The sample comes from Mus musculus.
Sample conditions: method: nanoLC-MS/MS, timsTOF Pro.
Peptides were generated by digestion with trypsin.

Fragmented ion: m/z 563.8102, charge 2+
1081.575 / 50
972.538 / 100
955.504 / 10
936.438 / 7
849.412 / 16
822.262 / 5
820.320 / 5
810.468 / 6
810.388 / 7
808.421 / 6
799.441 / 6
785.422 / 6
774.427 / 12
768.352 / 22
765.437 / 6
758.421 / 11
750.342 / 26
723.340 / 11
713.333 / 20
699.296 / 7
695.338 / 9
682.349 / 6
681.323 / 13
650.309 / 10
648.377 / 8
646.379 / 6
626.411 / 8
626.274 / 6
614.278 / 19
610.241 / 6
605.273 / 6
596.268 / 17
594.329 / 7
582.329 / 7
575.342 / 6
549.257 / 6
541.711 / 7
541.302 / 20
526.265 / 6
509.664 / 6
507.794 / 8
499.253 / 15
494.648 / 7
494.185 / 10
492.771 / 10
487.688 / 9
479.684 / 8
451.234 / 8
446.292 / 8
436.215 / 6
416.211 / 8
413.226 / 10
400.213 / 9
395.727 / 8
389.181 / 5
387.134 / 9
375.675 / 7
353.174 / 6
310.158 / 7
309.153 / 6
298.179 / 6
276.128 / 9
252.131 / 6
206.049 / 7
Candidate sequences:
1. [+57.0215]-PPTQAESVIK 85%
Modified residues: carbamidomethylation on the N-terminus; Calculated monoisotopic mass: 1125.6030 Da; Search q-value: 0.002; Organism: Mus musculus; Observed mass: 1125.606 Da; Residues the ladder does not order: V8-K10
Fragment ions: 972.538 y(9), 750.342 b(7)-H2O, 768.352 b(7), 614.278 int. PTQAES, 849.412 b(8)-H2O, 681.323 b(6), 774.427 y(7), 955.504 y(9)-NH3, 446.292 y(4), 646.379 y(6), 575.342 y(5), 252.131 b(2)